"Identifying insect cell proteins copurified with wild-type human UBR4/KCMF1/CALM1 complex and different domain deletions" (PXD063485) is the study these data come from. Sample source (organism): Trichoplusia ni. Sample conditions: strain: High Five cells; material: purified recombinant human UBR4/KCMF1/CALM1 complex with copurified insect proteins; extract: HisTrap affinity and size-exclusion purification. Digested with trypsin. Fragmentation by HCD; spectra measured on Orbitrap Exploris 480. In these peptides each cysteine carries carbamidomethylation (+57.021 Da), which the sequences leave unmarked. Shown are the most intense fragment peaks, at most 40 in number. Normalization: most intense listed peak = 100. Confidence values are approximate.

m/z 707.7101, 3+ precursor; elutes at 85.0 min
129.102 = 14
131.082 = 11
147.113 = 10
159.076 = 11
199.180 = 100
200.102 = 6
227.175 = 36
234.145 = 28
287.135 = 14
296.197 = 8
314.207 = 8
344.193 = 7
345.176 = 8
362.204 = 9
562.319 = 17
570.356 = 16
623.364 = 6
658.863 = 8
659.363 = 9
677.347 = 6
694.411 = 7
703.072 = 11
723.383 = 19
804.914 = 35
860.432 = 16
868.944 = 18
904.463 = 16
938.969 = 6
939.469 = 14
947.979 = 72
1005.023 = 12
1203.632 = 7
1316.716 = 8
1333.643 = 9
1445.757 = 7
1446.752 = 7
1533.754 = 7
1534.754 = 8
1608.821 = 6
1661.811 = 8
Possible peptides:
1) LLSAQYELQERIDSLQSK | confident
Elemental formula: C92H153N25O32
Calculated mass: 2120.1113 Da
Explained intensity: 87%
Bond coverage: 12 of 17
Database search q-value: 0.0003
Measured neutral mass: 2120.108 Da
Assigned peaks: 199.18 a2, 947.98 y16²⁺, 227.18 b2, 804.91 y13²⁺, 234.15 y2, 723.38 y12²⁺, 868.94 y14²⁺, 562.32 y5, 904.46 y15²⁺, 860.43 y14-NH3²⁺, 129.10 y1-H2O, 939.47 y16-NH3²⁺, 287.14 int SAQ, 159.08 int SA, 131.08 int SA-CO, 147.11 y1, 659.36 y11²⁺+i, 362.20 y3, 1316.72 y11, 296.20 b3-H2O, 345.18 y3-NH3, 658.86 y11²⁺, 314.21 b3, 1446.75 y12+i, 1203.63 y10, 1445.76 y12, 344.19 y3-H2O, 677.35 y6, 1608.82 y13, 200.10 int AQ, 938.97 y16-H2O²⁺